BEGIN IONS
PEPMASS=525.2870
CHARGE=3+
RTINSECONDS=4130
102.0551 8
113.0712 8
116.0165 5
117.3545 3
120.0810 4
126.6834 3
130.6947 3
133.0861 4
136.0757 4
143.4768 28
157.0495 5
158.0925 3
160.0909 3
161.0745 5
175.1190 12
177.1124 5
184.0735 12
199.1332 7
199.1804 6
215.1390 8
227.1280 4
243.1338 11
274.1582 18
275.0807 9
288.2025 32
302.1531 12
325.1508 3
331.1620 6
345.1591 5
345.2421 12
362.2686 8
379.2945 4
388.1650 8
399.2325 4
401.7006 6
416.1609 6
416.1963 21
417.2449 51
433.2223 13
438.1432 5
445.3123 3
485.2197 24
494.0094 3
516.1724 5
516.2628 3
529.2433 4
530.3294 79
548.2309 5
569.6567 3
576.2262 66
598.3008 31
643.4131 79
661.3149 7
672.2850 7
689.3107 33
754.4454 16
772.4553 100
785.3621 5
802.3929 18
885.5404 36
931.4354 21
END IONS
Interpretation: (cam)-MINC(cam)LLELLELR, low or M(cam)INC(cam)LLELLELR, very low
Labelled peaks (best match):
772.4553	y6
530.3294	y4
643.4131	y5
576.2262	b4
417.2449	y3
885.5404	y7
689.3107	b5
288.2025	y2
931.4354	b7
416.1963	b3
802.3929	b6
274.1582	a2
754.4454	y6-H2O
175.1190	y1
302.1531	b2
243.1338	internal-LE
275.0807	internal-NC(cam)
388.1650	internal-INC(cam)
102.0551	immonium E
215.1390	internal-LE-CO
661.3149	a5
672.2850	b5-NH3
161.0745	a1
548.2309	a4
785.3621	b6-NH3
399.2325	y3-H2O
158.0925	y1-NH3

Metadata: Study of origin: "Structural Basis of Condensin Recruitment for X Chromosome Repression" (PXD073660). The biological source of the sample is Caenorhabditis elegans. Digestion protease: trypsin. Spectrometer: Orbitrap Ascend.